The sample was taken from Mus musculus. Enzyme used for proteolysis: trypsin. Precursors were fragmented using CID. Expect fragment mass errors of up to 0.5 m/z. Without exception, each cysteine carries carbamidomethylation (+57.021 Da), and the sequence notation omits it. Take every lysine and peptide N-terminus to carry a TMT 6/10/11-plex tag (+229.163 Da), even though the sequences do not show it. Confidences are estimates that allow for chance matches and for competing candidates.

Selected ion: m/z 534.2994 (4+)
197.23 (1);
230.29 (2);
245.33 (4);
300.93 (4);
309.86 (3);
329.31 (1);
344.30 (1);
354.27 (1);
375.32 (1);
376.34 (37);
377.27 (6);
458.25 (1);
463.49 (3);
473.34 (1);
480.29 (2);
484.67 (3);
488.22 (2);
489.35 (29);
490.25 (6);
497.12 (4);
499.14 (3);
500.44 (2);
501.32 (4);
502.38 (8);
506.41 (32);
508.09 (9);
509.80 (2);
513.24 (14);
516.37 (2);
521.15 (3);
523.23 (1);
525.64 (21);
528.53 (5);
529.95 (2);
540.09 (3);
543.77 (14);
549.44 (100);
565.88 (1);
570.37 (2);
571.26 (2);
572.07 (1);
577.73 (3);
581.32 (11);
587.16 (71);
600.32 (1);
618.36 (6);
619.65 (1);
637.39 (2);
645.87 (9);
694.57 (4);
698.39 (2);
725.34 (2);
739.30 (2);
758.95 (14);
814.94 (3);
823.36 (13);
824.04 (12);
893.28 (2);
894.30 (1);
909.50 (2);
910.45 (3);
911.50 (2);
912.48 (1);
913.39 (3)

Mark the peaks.
376.34 y_1; 506.41 y_8+++; 549.44 y_9+++; 581.32 b_5++; 645.87 b_6++; 694.57 b_7++; 489.35 b_2 or y_2; 758.95 b_8++ or y_8++; 823.36 y_9++ or b_9++; 377.27 y_1 M+1

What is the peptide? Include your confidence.
VCEWKEPEELK
Match confidence: 99%